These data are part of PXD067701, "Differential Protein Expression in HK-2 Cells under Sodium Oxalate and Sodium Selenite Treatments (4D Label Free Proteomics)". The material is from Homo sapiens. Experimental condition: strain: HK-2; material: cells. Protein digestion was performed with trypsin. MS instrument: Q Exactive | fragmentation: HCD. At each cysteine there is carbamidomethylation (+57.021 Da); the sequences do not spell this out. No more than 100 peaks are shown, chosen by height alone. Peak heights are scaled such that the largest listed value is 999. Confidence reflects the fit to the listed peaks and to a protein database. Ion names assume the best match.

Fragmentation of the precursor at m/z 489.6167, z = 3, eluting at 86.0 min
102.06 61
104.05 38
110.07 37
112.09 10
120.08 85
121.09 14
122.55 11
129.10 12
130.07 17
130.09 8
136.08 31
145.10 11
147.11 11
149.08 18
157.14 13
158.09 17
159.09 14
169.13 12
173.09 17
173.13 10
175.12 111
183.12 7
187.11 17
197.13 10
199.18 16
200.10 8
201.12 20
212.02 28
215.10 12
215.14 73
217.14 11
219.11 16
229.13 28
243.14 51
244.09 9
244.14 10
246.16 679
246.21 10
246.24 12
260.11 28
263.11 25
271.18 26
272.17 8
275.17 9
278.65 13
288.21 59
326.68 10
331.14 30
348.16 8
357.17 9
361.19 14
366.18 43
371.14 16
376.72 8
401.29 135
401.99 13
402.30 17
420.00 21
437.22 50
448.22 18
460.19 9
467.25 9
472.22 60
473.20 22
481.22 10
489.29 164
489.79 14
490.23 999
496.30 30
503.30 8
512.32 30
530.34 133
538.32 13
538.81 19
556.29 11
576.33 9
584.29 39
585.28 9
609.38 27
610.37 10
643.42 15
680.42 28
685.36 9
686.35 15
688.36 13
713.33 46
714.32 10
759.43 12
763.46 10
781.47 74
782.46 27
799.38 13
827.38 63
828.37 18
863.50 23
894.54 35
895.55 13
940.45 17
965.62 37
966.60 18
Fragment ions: 102.06 imm E, 104.05 imm M, 110.07 imm H, 112.09 imm R-NH3, 158.09 y1-NH3, 175.12 y1, 215.14 a2, 243.14 b2, 271.18 y2-NH3, 288.21 y2, 331.14 internal-MQA, 460.19 internal-EMQA, 496.30 y4, 538.32 y10-H2O++, 538.81 y10-NH3++, 609.38 y5, 680.42 y6, 686.35 b6, 763.46 y7-H2O, 781.47 y7, 894.54 y8, 895.55 y8 isotope
Peptide call: IEMQAITALAHLR
Conf.: 99%
Modified residues: none | Formula: C64H111N19O18S | Intensity explained: 18% | Cleavages seen: 8 of 12 | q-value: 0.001 | Protein's organism: Homo sapiens | Precursor neutral mass: 1465.828 Da | Termini: one end was not made by the enzyme | Order not fixed by the main ion series: I1-E2, M3-A5, A10-H11